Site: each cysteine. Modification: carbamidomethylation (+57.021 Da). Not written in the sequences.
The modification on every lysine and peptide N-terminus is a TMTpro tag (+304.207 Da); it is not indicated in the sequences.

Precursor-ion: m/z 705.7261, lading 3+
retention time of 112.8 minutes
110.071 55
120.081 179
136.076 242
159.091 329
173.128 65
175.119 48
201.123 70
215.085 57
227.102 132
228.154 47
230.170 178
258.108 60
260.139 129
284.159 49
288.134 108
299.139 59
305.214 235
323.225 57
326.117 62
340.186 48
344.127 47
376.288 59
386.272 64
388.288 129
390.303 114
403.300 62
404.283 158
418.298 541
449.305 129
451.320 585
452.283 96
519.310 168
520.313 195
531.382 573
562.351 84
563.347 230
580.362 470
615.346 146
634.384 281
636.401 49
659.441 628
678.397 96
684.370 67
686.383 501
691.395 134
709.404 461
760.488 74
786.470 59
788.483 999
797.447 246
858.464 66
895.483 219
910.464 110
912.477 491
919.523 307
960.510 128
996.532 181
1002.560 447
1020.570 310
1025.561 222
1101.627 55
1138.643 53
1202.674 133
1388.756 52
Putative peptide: LIQEMTVTWEEK
Confidence: 0.99
Modified residues: only the fixed ones
Monoisotopic mass: 2114.1579 Da
Mass error: -0.7 ppm
Intensity explained: 59%
Cleavages seen: 11 of 11
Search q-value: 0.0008
Source protein: Kinesin family member 13B (Kif13b, A0A286YCV9)
Measured neutral mass: 2114.156 Da
Annotated peaks:
ion	m/z
immonium W	159.09
internal-TV-28	173.13
internal-TV	201.12
internal-QE	258.11
internal-TW-28	260.14
internal-TW	288.13
cleaved tag	305.21
a1	390.30
b1	418.30
y1	451.32
b2	531.38
y2-18	562.35
y2	580.36
b3	659.44
y3-18	691.40
y3	709.40
a4	760.49
b4	788.48
y4	895.48
b5	919.52
y5	996.53
b6-18	1002.56
b6	1020.57
b7-18	1101.63
b8-18	1202.67
b9-18	1388.76

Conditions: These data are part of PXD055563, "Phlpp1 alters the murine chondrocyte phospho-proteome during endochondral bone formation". Sample source (organism): Mus musculus. Conditions of this sample: material: chondrocytes; extract: total protein (unenriched); fraction: 07. For digestion, trypsin was used. The mass spectrometer was Orbitrap Fusion Lumos.